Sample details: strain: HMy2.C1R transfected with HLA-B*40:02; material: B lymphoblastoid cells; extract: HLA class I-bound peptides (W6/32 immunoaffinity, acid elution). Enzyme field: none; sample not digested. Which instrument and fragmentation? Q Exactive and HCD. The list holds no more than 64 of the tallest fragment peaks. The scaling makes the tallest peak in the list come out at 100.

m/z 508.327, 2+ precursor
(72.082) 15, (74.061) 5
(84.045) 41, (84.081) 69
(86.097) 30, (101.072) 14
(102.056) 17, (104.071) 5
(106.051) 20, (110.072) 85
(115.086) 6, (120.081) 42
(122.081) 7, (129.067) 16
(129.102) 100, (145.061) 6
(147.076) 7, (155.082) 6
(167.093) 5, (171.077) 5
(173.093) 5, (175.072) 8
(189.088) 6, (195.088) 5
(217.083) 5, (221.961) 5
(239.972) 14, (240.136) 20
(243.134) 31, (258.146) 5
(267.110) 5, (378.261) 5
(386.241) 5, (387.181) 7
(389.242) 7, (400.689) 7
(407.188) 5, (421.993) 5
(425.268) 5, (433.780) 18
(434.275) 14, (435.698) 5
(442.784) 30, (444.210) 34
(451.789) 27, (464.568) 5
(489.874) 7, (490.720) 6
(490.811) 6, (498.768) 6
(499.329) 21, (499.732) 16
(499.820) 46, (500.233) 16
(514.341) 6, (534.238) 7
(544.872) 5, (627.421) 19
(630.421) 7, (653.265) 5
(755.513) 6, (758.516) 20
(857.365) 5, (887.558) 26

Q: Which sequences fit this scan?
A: KEKKIKEL
How sure: good

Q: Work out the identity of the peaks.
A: imm E-H2O (84.045) | imm K-NH3 (84.081) | imm L/I (86.097) | imm E (102.056) | b2-H2O (240.136) | y2-H2O (243.134) | b2 (258.146) | b6(2+) (378.261) | b3 (386.241) | y3 (389.242) | b7-H2O(2+) (433.780) | b7-NH3(2+) (434.275) | b7(2+) (442.784) | parent-H2O(2+) (499.329) | parent-NH3(2+) (499.820) | b4 (514.341) | b5 (627.421) | y5 (630.421) | b6 (755.513) | y6 (758.516) | y7 (887.558)

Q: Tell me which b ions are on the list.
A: b2, b3, b4, b5, b6 and b7.

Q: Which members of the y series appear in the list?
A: y3, y5, y6 and y7.

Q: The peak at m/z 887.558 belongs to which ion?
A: The peak at m/z 887.558 is the ion y7, which here means the last 7 residues (EKKIKEL), charge 1+.

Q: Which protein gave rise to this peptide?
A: Myb-related protein A (MYBL1, P10243), residues 264 to 271 (not unique: other genes encoding it, 2).